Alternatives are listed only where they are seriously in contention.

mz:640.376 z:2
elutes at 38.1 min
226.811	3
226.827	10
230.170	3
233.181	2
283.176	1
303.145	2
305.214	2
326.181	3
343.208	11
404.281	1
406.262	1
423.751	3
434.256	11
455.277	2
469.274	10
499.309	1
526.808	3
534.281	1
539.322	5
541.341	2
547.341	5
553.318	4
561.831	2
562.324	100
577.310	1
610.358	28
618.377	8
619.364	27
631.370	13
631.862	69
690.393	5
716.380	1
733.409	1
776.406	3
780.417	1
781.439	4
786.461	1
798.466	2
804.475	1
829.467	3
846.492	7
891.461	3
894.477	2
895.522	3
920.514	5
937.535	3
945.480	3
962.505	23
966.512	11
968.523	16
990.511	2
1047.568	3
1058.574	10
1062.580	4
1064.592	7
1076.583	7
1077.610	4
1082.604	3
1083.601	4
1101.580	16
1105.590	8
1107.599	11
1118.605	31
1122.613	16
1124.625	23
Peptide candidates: {"(tmtpro)-EIAYRPAR": 0.99}
Modifications: a TMTpro tag on the N-terminus; Molecular formula: C51[13C]7H95N15[15N]2O15; Theoretical neutral mass: 1278.7369 Da; Share of listed intensity explained: 28%; Bond coverage: 6 of 7; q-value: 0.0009; Precursor neutral mass: 1278.737 Da
Ions assigned: 631.86 -> parent-NH3 2+; 631.37 -> parent-H2O 2+; 343.21 -> y3; 434.26 -> b1; 469.27 -> b5 2+; 618.38 -> b3; 846.49 -> y7; 920.51 -> b5-NH3; 547.34 -> b2; 553.32 -> b7 2+; 781.44 -> b4; 326.18 -> y3-NH3; 829.47 -> y7-NH3; 937.54 -> b5; 423.75 -> y7 2+; 305.21 -> whole tag; 716.38 -> y6-NH3; 733.41 -> y6; 406.26 -> a1; 499.31 -> y4

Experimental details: The proteins had been digested by trypsin. Data acquired on Orbitrap Fusion Lumos.